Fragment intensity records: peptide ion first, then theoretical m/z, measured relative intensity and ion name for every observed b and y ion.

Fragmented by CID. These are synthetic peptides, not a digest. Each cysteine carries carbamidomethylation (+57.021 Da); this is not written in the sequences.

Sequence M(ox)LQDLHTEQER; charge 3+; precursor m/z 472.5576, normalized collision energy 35
175.119 (84) y(1)
261.127 (75) b(2)
281.135 (4) y(4)(2+)
304.162 (18) y(2)
377.681 (45) b(6)(2+)
389.185 (44) b(3)
400.188 (141) y(6)(2+)
428.205 (46) b(7)(2+)
432.220 (48) y(3)
456.730 (999) y(7)(2+)
492.726 (11) b(8)(2+)
504.212 (195) b(4)
514.244 (187) y(8)(2+)
556.756 (6) b(9)(2+)
561.263 (35) y(4)
578.273 (548) y(9)(2+)
617.296 (17) b(5)
621.277 (19) b(10)(2+)
634.815 (72) y(10)(2+)
662.310 (57) y(5)
754.355 (11) b(6)
799.369 (6) y(6)
855.403 (5) b(7)
912.453 (2) y(7)
1027.480 (1) y(8)

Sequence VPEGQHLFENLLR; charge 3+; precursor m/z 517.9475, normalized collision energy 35
175.119 (26) y(1)
197.128 (53) b(2)
201.147 (2) y(3)(2+)
258.169 (3) y(4)(2+)
288.203 (40) y(2)
322.690 (11) y(5)(2+)
324.659 (83) b(6)(2+)
326.171 (27) b(3)
381.201 (185) b(7)(2+)
383.193 (7) b(4)
396.224 (37) y(6)(2+)
401.287 (27) y(3)
452.766 (141) y(7)(2+)
454.735 (87) b(8)(2+)
511.251 (2) b(5)
515.330 (1) y(4)
519.256 (1) b(9)(2+)
521.296 (17) y(8)(2+)
576.278 (22) b(10)(2+)
585.325 (11) y(9)(2+)
613.836 (173) y(10)(2+)
632.820 (30) b(11)(2+)
644.373 (226) y(5)
648.310 (215) b(6)
678.357 (545) y(11)(2+)
689.362 (9) b(12)(2+)
726.883 (999) y(12)(2+)
761.394 (27) b(7)
791.441 (386) y(6)
904.525 (53) y(7)
908.462 (5) b(8)
1037.505 (2) b(9)
1041.584 (12) y(8)
1151.548 (1) b(10)
1169.643 (1) y(9)
1226.664 (1) y(10)
1264.632 (1) b(11)

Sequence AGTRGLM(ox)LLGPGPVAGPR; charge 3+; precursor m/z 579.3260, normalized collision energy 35
175.119 (6) y(1)
222.122 (1) b(5)(2+)
230.114 (3) b(3)
250.153 (1) y(5)(2+)
272.172 (7) y(2)
278.664 (3) b(6)(2+)
298.679 (87) y(6)(2+)
327.190 (21) y(7)(2+)
329.193 (80) y(3)
352.181 (27) b(7)(2+)
375.716 (911) y(8)(2+)
386.215 (37) b(4)
400.230 (128) y(4)
404.227 (641) y(9)(2+)
408.723 (313) b(8)(2+)
443.236 (40) b(5)
460.769 (75) y(10)(2+)
465.266 (721) b(9)(2+)
493.776 (942) b(10)(2+)
499.299 (30) y(5)
517.311 (46) y(11)(2+)
542.303 (57) b(11)(2+)
570.813 (263) b(12)(2+)
590.829 (8) y(12)(2+)
596.352 (268) y(6)
619.340 (6) b(13)(2+)
653.373 (113) y(7)
668.874 (67) b(14)(2+)
703.356 (48) b(7)
704.392 (125) b(15)(2+)
732.903 (21) b(16)(2+)
750.426 (892) y(8)
781.430 (10) b(17)(2+)
804.456 (10) y(16)(2+)
807.447 (999) y(9)
816.440 (159) b(8)
832.967 (2) y(17)(2+)
920.531 (27) y(10)
929.524 (321) b(9)
986.545 (483) b(10)
1033.615 (5) y(11)
1140.619 (14) b(12)
1237.672 (1) b(13)

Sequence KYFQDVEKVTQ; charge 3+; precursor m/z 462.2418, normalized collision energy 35
147.076 (73) y(1)
220.121 (1) b(3)(2+)
238.147 (1) y(4)(2+)
248.124 (62) y(2)
284.150 (55) b(4)(2+)
292.166 (24) b(2)
302.669 (26) y(5)(2+)
341.663 (147) b(5)(2+)
347.193 (16) y(3)
352.203 (106) y(6)(2+)
391.198 (425) b(6)(2+)
439.234 (56) b(3)
473.746 (8) y(8)(2+)
475.287 (135) y(4)
519.766 (18) b(8)(2+)
547.280 (24) y(9)(2+)
567.293 (65) b(4)
569.301 (160) b(9)(2+)
604.330 (999) y(5)
619.824 (422) b(10)(2+)
628.812 (70) y(10)(2+)
682.320 (528) b(5)
703.398 (54) y(6)
781.388 (63) b(6)
818.425 (35) y(7)
910.430 (20) b(7)
946.484 (1) y(8)
1038.526 (6) b(8)
1093.552 (1) y(9)

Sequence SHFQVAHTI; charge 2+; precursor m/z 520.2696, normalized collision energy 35
221.126 (3) y(4)(2+)
225.098 (831) b(2)
233.150 (118) y(2)
335.669 (4) b(6)(2+)
370.208 (140) y(3)
372.167 (344) b(3)
404.198 (279) b(7)(2+)
408.224 (6) y(7)(2+)
441.246 (181) y(4)
454.722 (999) b(8)(2+)
476.754 (131) y(8)(2+)
500.225 (111) b(4)
540.314 (103) y(5)
599.294 (174) b(5)
668.373 (181) y(6)
670.331 (249) b(6)
807.390 (180) b(7)
815.441 (832) y(7)
908.437 (10) b(8)
952.500 (1) y(8)

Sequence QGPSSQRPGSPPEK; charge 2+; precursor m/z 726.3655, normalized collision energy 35
283.140 (7) b(3)
356.187 (7) y(7)(2+)
370.172 (6) b(4)
373.208 (87) y(3)
434.238 (55) y(8)(2+)
457.204 (41) b(5)
470.261 (999) y(4)
498.267 (30) y(9)(2+)
540.265 (45) b(11)(2+)
541.783 (48) y(10)(2+)
557.293 (39) y(5)
585.263 (90) b(6)
585.299 (90) y(11)(2+)
633.826 (727) y(12)(2+)
653.313 (737) b(13)(2+)
662.336 (338) y(13)(2+)
711.367 (679) y(7)
741.364 (170) b(7)
838.417 (18) b(8)
867.468 (119) y(8)
895.438 (56) b(9)
982.470 (480) b(10)
995.527 (154) y(9)
1082.559 (28) y(10)
1169.591 (17) y(11)
1176.576 (44) b(12)
1266.644 (55) y(12)
1305.618 (28) b(13)
1323.665 (9) y(13)

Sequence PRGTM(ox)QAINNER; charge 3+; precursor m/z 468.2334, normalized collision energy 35
156.095 (5) b(3)(2+)
175.119 (35) y(1)
209.606 (5) y(3)(2+)
254.161 (26) b(2)
266.627 (19) y(4)(2+)
280.136 (57) b(5)(2+)
304.162 (42) y(2)
311.183 (12) b(3)
323.169 (130) y(5)(2+)
344.166 (213) b(6)(2+)
358.688 (42) y(6)(2+)
379.684 (910) b(7)(2+)
412.230 (47) b(4)
418.204 (128) y(3)
422.717 (339) y(7)(2+)
436.226 (519) b(8)(2+)
493.248 (49) b(9)(2+)
496.235 (11) y(8)(2+)
532.247 (999) y(4)
546.759 (28) y(9)(2+)
550.269 (26) b(10)(2+)
559.266 (135) b(5)
575.269 (22) y(10)(2+)
614.791 (80) b(11)(2+)
645.331 (973) y(5)
653.320 (29) y(11)(2+)
687.324 (51) b(6)
716.369 (166) y(6)
758.361 (165) b(7)
844.427 (41) y(7)
871.445 (20) b(8)
985.488 (2) b(9)